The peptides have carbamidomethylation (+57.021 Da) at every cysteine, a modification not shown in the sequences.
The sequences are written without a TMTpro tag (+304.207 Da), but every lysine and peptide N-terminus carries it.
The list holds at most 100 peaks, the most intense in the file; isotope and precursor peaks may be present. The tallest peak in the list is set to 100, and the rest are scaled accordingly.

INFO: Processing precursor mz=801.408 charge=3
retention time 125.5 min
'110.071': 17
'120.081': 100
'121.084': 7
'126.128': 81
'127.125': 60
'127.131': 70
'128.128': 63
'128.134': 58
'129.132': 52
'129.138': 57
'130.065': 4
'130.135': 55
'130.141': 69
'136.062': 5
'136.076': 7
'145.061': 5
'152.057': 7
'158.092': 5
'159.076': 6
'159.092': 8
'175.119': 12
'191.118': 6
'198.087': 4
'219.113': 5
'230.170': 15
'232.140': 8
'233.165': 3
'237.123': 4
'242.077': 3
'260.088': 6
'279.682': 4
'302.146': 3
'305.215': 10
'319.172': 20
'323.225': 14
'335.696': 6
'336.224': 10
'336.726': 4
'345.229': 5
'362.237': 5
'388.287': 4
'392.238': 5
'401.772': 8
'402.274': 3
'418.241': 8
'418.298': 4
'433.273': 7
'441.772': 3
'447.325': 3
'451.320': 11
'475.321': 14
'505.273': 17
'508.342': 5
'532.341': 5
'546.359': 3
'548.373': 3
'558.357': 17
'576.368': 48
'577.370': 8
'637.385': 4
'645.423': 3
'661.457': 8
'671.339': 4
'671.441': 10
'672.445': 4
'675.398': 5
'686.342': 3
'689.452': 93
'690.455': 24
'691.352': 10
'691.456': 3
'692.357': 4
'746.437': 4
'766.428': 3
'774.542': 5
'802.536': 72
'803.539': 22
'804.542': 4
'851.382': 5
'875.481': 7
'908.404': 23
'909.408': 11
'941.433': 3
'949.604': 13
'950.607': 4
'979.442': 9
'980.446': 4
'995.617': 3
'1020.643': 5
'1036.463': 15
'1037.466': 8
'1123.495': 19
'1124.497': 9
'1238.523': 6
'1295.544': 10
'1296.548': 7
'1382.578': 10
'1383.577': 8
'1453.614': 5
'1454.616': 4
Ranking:
* GLTLLFASGDSGAGCWSVSGR (prob. 99%)
Calculated mass: 2401.2021 Da; Intensity explained: 80%; Backbone bonds with an ion: 19 of 20; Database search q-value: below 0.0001; Protein match: Tripeptidyl-peptidase 1 (TPP1, O14773); Location: 351-371; Species: Homo sapiens
Labelled peaks:
| m/z | ion |
|---|---|
| 120.08 | immonium F |
| 121.08 | immonium F isotope |
| 126.13 | reporter |
| 127.13 | reporter |
| 127.13 | reporter |
| 128.13 | reporter |
| 128.13 | reporter |
| 129.13 | reporter |
| 129.14 | reporter |
| 130.14 | reporter |
| 130.14 | reporter |
| 145.06 | int. SG |
| 158.09 | y1-NH3 |
| 159.08 | int. AS |
| 159.09 | immonium W |
| 175.12 | y1 |
| 191.12 | int. FA-CO |
| 219.11 | int. FA |
| 232.14 | y2 |
| 242.08 | int. SGD-H2O |
| 260.09 | int. SGD |
| 302.15 | y3-NH3 |
| 305.22 | intact tag |
| 319.17 | y3 |
| 362.24 | b1 |
| 418.24 | y4 |
| 447.33 | a2 |
| 475.32 | b2 |
| 505.27 | y5 |
| 548.37 | a3 |
| 558.36 | b3-H2O |
| 576.37 | b3 |
| 577.37 | b3 isotope |
| 661.46 | a4 |
| 671.44 | b4-H2O |
| 672.45 | b4-H2O isotope |
| 689.45 | b4 |
| 690.46 | b4 isotope |
| 691.35 | y6 |
| 691.46 | b4 2nd isotope |
| 692.36 | y6 isotope |
| 851.38 | y7 |
| 908.40 | y8 |
| 909.41 | y8 isotope |
| 949.60 | b6 |
| 950.61 | b6 isotope |
| 979.44 | y9 |
| 980.45 | y9 isotope |
| 1020.64 | b7 |
| 1036.46 | y10 |
| 1037.47 | y10 isotope |
| 1123.50 | y11 |
| 1124.50 | y11 isotope |
| 1238.52 | y12 |
| 1295.54 | y13 |
| 1296.55 | y13 isotope |
| 1382.58 | y14 |
| 1383.58 | y14 isotope |
| 1453.61 | y15 |
| 1454.62 | y15 isotope |

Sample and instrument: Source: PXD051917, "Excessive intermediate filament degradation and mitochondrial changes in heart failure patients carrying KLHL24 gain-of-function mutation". Source species: Homo sapiens. The peptides come from proteins digested with trypsin. The instrument was Orbitrap Exploris 480, and the fragmentation method was HCD.